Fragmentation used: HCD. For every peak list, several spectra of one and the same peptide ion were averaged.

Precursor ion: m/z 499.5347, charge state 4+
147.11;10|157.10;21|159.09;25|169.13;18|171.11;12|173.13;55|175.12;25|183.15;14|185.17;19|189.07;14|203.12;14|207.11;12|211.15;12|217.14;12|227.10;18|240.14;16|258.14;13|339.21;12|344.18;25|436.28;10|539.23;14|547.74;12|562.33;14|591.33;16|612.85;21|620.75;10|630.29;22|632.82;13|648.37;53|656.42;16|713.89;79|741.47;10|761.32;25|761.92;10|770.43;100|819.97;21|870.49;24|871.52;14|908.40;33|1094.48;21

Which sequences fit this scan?
1. VGVTVLMATHDINLISRR, confident, 99%

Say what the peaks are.
175.12 → y1
436.28 → y7++
562.33 → y9++
612.85 → y10++
648.37 → y11++
713.89 → y12++
770.43 → y13++
819.97 → y14++
870.49 → y15++
157.10 → b2
761.92 → y13-NH3++
339.21 → b4-H2O
240.14 → internal GVT-H2O
258.14 → internal GVT